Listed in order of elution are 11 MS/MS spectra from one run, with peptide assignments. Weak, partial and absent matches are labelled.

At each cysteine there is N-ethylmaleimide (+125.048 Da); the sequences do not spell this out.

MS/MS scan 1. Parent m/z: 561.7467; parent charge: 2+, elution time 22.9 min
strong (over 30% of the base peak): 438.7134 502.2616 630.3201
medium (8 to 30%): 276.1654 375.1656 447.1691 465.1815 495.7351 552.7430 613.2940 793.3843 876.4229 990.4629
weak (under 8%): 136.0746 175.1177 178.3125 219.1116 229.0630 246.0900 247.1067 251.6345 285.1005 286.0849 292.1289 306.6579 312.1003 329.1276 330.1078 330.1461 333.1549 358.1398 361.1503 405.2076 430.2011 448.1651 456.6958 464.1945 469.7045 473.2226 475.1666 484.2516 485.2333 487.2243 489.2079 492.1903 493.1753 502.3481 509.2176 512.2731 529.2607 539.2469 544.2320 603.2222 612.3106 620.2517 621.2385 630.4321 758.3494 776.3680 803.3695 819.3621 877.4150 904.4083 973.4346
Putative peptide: MN(-17.03)TYQPETR
Chance of being right: 65%
Not ruled out: none of these (35%)
Observed mass: 1121.479 Da
Peak annotations:
m/z 136.0746: Y immonium
m/z 175.1177: y_1
m/z 229.0630: b_2
m/z 251.6345: y_4++
m/z 276.1654: y_2
m/z 292.1289: YQ internal
m/z 306.6579: y_5-H2O++
m/z 312.1003: b_3-H2O
m/z 330.1078: b_3
m/z 405.2076: y_3
m/z 438.7134: y_7-H2O++
m/z 465.1815: a_4
m/z 475.1666: b_4-H2O
m/z 484.2516: y_4-H2O
m/z 485.2333: y_4-NH3
m/z 487.2243: y_8-H2O++
m/z 493.1753: b_4
m/z 502.2616: y_4
m/z 552.7430: parent-H2O++
m/z 603.2222: b_5-H2O
m/z 612.3106: y_5-H2O
m/z 613.2940: y_5-NH3
m/z 621.2385: b_5
m/z 630.3201: y_5
m/z 776.3680: y_6-NH3
m/z 793.3843: y_6
m/z 876.4229: y_7-H2O
m/z 877.4150: y_7-NH3
m/z 973.4346: y_8-H2O

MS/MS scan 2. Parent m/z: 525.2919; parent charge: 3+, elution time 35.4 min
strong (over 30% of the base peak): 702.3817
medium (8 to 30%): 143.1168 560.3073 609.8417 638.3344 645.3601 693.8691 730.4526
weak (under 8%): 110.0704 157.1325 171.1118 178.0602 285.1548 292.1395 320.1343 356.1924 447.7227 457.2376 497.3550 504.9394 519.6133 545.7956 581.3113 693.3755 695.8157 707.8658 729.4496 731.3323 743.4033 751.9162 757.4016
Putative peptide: AVNAVAM(+15.99)RPTRPFK
Chance of being right: 70%
Not ruled out: AVNAVSMRPTRPFK (20%)
Observed mass: 1572.854 Da
Peak annotations for the leading candidate:
m/z 143.1168: a_2
m/z 171.1118: b_2
m/z 285.1548: b_3
m/z 356.1924: b_4
m/z 519.6133: parent-NH3+++
m/z 560.3073: y_9++
m/z 609.8417: y_10++
m/z 645.3601: y_11++
m/z 693.3755: y_12-H2O++
m/z 693.8691: y_12-NH3++
m/z 702.3817: y_12++
m/z 743.4033: y_13-NH3++
m/z 751.9162: y_13++

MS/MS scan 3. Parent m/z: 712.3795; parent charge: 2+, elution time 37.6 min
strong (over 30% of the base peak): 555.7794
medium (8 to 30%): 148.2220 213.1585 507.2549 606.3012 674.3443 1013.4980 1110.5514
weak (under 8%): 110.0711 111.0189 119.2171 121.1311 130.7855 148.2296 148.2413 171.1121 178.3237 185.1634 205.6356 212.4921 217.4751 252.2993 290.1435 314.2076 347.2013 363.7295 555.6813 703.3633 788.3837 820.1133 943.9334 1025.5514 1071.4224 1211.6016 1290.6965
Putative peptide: VLTPPQNPTETAR
Chance of being right: 99%
Calculated monoisotopic mass: 1422.7467 Da
Observed mass: 1422.744 Da
Peak annotations:
m/z 185.1634: a_2
m/z 213.1585: b_2
m/z 314.2076: b_3
m/z 347.2013: y_3
m/z 507.2549: y_9++
m/z 555.7794: y_10++
m/z 606.3012: y_11++
m/z 674.3443: y_6
m/z 703.3633: parent-H2O++
m/z 788.3837: y_7
m/z 1013.4980: y_9
m/z 1110.5514: y_10
m/z 1211.6016: y_11

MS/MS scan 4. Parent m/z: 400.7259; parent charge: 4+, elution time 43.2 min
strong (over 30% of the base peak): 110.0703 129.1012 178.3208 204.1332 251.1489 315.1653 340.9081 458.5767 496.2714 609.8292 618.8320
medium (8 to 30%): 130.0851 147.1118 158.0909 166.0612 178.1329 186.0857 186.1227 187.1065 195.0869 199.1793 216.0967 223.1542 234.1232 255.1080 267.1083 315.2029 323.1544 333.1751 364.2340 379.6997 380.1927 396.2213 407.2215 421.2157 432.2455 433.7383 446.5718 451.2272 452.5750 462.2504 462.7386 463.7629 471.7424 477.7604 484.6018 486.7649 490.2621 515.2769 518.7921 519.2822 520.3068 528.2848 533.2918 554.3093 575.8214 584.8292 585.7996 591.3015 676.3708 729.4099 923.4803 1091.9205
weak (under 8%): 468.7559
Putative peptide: LLHEALGHT(-18.01)ITVEGK
Chance of being right: 85%
Not ruled out: none of these (15%)
Calculated monoisotopic mass: 1598.8780 Da
Observed mass: 1598.874 Da
Peak annotations:
m/z 110.0703: H immonium
m/z 129.1012: y_1-H2O
m/z 130.0851: y_1-NH3
m/z 147.1118: y_1
m/z 186.1227: y_2-H2O
m/z 187.1065: y_2-NH3
m/z 195.0869: GH internal
m/z 199.1793: a_2
m/z 204.1332: y_2
m/z 223.1542: LH-CO internal
m/z 251.1489: LH internal
m/z 267.1083: HE internal
m/z 315.1653: y_3-H2O
m/z 333.1751: y_3
m/z 364.2340: b_3
m/z 380.1927: LHE internal
m/z 396.2213: parent-H2O++++
m/z 432.2455: y_4
m/z 433.7383: y_8++
m/z 451.2272: LHEA internal
m/z 458.5767: y_13+++
m/z 462.2504: y_9++
m/z 468.7559: b_9-H2O++
m/z 477.7604: b_9++
m/z 496.2714: y_14+++
m/z 515.2769: y_5-H2O
m/z 518.7921: y_10++
m/z 533.2918: y_5
m/z 554.3093: y_11++
m/z 575.8214: b_11-H2O++
m/z 584.8292: b_11++
m/z 609.8292: y_12-H2O++
m/z 618.8320: y_12++
m/z 729.4099: y_7

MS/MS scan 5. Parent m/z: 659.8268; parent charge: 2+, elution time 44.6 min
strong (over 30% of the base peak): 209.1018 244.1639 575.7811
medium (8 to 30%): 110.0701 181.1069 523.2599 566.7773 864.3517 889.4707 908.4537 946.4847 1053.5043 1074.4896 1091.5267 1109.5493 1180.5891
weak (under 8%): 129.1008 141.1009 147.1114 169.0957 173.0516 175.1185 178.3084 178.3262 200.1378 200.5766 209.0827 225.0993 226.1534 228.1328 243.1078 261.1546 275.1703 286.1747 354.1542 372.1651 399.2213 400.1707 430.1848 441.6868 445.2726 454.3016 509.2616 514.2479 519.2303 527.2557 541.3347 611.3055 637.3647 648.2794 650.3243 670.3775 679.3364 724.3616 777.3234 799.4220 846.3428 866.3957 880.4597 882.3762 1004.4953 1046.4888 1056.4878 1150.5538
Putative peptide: HAYFEESPLPK at M+1
Chance of being right: 99%
Calculated monoisotopic mass: 1316.6401 Da
Observed mass: 1317.639 Da (M+1 peak)
Peak annotations:
m/z 110.0701: H immonium
m/z 129.1008: y_1-H2O
m/z 147.1114: y_1
m/z 181.1069: a_2
m/z 209.1018: b_2
m/z 226.1534: y_2-H2O
m/z 244.1639: y_2
m/z 354.1542: b_3-H2O
m/z 372.1651: b_3
m/z 454.3016: y_4
m/z 519.2303: b_4
m/z 541.3347: y_5
m/z 648.2794: b_5
m/z 650.3243: parent-H2O++
m/z 670.3775: y_6
m/z 777.3234: b_6
m/z 799.4220: y_7
m/z 846.3428: b_7-H2O
m/z 864.3517: b_7
m/z 946.4847: y_8
m/z 1046.4888: a_9
m/z 1056.4878: b_9-H2O
m/z 1074.4896: b_9
m/z 1091.5267: y_9-H2O
m/z 1109.5493: y_9
m/z 1180.5891: y_10

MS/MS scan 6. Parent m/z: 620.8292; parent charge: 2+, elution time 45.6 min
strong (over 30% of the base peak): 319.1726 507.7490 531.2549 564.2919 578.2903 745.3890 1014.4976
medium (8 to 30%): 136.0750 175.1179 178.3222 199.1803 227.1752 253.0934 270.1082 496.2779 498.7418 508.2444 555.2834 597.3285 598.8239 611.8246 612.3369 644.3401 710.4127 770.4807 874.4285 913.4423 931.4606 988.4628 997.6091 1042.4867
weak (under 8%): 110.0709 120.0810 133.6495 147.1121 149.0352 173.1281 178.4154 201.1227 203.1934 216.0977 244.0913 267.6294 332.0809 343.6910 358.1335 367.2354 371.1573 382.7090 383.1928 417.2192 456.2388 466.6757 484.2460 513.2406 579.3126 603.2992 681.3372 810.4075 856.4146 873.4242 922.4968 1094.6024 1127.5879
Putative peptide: LLT(-18.01)GETLPDSGR
Chance of being right: 90%
Calculated monoisotopic mass: 1239.6459 Da
Observed mass: 1239.644 Da
Peak annotations:
m/z 175.1179: y_1
m/z 199.1803: a_2
m/z 227.1752: b_2
m/z 270.1082: T(-18.01)GE internal
m/z 319.1726: y_3
m/z 367.2354: b_4
m/z 371.1573: T(-18.01)GET internal
m/z 383.1928: LT(-18.01)GE internal
m/z 496.2779: b_5
m/z 498.7418: y_10-H2O++
m/z 507.7490: y_10++
m/z 513.2406: y_5-H2O
m/z 531.2549: y_5
m/z 555.2834: y_11-H2O++
m/z 564.2919: y_11++
m/z 579.3126: b_6-H2O
m/z 597.3285: b_6
m/z 611.8246: parent-H2O++
m/z 644.3401: y_6
m/z 710.4127: b_7
m/z 745.3890: y_7
m/z 856.4146: y_8-H2O
m/z 874.4285: y_8
m/z 913.4423: y_9-H2O
m/z 922.4968: b_9
m/z 931.4606: y_9
m/z 1014.4976: y_10
m/z 1127.5879: y_11

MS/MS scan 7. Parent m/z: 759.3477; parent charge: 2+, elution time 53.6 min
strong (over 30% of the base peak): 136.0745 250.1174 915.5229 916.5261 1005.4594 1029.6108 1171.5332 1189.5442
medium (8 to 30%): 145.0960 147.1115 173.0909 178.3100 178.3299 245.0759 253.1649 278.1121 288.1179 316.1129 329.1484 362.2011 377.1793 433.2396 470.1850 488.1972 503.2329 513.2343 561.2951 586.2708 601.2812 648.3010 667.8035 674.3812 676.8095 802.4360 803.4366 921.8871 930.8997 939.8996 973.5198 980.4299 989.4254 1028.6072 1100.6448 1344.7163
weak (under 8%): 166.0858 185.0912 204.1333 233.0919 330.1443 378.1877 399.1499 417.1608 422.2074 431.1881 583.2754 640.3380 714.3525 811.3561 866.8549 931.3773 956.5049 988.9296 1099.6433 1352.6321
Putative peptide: LRPTGDYSDPSYF
Chance of being right: 70%
Not ruled out: none of these (30%)
Observed mass: 1516.681 Da
Peak annotations:
m/z 136.0745: Y immonium
m/z 166.0858: y_1
m/z 253.1649: b_2-NH3
m/z 329.1484: y_2
m/z 503.2329: b_9++
m/z 513.2343: y_4
m/z 586.2708: b_11-H2O++
m/z 640.3380: b_6
m/z 667.8035: b_12-H2O++
m/z 676.8095: b_12++
m/z 1005.4594: b_9
m/z 1171.5332: b_11-H2O
m/z 1189.5442: b_11

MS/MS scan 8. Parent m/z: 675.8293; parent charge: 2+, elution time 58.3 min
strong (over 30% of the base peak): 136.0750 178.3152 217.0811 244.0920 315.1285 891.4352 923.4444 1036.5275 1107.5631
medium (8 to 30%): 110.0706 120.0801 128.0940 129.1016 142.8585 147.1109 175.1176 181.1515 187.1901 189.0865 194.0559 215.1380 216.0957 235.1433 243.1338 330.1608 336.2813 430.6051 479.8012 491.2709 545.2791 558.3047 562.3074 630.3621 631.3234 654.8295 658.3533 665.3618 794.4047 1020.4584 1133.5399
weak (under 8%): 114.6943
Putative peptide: NEAIEETFLER
Chance of being right: 99%
Calculated monoisotopic mass: 1349.6463 Da
Observed mass: 1349.644 Da
Peak annotations:
m/z 120.0801: F immonium
m/z 175.1176: y_1
m/z 215.1380: IE-CO internal
m/z 216.0957: a_2
m/z 243.1338: IE internal
m/z 244.0920: b_2
m/z 315.1285: b_3
m/z 545.2791: y_9-H2O++
m/z 665.3618: y_5
m/z 794.4047: y_6
m/z 923.4444: y_7
m/z 1036.5275: y_8
m/z 1107.5631: y_9

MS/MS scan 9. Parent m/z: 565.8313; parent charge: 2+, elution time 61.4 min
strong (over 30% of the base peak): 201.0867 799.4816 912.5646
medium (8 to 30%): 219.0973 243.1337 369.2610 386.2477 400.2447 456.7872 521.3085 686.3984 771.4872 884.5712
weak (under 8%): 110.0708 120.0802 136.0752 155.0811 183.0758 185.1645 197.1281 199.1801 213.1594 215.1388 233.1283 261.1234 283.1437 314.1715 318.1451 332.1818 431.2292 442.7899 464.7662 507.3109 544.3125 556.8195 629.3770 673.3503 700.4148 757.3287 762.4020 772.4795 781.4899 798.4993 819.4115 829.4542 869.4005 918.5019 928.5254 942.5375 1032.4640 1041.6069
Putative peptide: LVRPYGILEA
Chance of being right: 99%
Calculated monoisotopic mass: 1129.6495 Da
Observed mass: 1129.648 Da
Peak annotations:
m/z 136.0752: Y immonium
m/z 185.1645: a_2
m/z 201.0867: y_2-H2O
m/z 213.1594: b_2
m/z 215.1388: LE-CO internal
m/z 219.0973: y_2
m/z 233.1283: PY-CO internal
m/z 243.1337: LE internal
m/z 261.1234: PY internal
m/z 314.1715: y_3-H2O
m/z 318.1451: PYG internal
m/z 332.1818: y_3
m/z 369.2610: b_3
m/z 400.2447: b_7++
m/z 431.2292: PYGI internal
m/z 456.7872: b_8++
m/z 521.3085: b_9++
m/z 544.3125: PYGIL internal
m/z 629.3770: b_5
m/z 673.3503: PYGILE internal
m/z 686.3984: b_6
m/z 762.4020: y_7
m/z 771.4872: a_7
m/z 799.4816: b_7
m/z 884.5712: a_8
m/z 912.5646: b_8
m/z 918.5019: y_8
m/z 1041.6069: b_9

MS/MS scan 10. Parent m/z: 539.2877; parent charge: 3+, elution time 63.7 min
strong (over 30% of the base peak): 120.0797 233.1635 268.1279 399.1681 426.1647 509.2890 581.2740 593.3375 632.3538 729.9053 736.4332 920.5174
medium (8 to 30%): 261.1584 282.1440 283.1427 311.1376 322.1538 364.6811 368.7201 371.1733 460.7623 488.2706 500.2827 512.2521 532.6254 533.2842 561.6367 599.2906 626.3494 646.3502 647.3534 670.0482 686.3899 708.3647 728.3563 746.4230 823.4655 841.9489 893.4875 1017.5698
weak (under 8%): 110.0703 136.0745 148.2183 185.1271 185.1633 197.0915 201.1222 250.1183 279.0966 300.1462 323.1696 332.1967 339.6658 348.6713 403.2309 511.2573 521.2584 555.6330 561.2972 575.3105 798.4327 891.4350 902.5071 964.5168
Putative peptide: VCASLPPLLSPHEK
Chance of being right: 50%
Not ruled out: none of these (50%)
Observed mass: 1614.841 Da
Peak annotations:
m/z 110.0703: H immonium
m/z 371.1733: a_3
m/z 399.1681: b_3
m/z 403.2309: y_7-H2O++
m/z 460.7623: y_8++
m/z 500.2827: y_9-H2O++
m/z 509.2890: y_9++
m/z 533.2842: parent-H2O+++
m/z 581.2740: b_5-H2O
m/z 823.4655: y_7
m/z 902.5071: y_8-H2O
m/z 920.5174: y_8
m/z 1017.5698: y_9

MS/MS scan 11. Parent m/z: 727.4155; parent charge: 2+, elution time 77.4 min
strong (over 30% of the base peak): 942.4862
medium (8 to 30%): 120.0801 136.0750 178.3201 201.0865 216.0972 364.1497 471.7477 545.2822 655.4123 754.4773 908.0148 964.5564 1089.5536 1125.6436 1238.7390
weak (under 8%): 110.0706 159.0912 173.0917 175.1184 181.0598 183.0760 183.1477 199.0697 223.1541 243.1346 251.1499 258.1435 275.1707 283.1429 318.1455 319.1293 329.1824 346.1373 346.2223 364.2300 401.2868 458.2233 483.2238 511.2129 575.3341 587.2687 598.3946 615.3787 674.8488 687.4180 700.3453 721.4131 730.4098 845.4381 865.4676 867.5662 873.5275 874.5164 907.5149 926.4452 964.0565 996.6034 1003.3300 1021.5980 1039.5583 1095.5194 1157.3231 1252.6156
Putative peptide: SQLEQ(+0.98)LVGPLIQK
Chance of being right: 99%
Calculated monoisotopic mass: 1452.8188 Da
Observed mass: 1452.816 Da
Peak annotations:
m/z 199.0697: b_2-NH3
m/z 216.0972: b_2
m/z 258.1435: y_2-NH3
m/z 275.1707: y_2
m/z 329.1824: b_3
m/z 458.2233: b_4
m/z 587.2687: b_5
m/z 598.3946: y_5
m/z 655.4123: y_6
m/z 700.3453: b_6
m/z 754.4773: y_7
m/z 867.5662: y_8
m/z 996.6034: y_9
m/z 1125.6436: y_10
m/z 1238.7390: y_11

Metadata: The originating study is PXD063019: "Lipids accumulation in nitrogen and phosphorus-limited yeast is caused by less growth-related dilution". The study's record names Yarrowia lipolytica and Rhodotorula toruloides. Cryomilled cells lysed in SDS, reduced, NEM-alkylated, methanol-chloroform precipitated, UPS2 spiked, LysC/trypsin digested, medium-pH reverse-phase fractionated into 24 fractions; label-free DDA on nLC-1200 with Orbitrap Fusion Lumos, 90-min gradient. The sample: strain: IFO0880; material: cells; method: label-free data-dependent acquisition, Orbitrap Fusion Lumos. The digestion used trypsin. Fragmentation was done with HCD.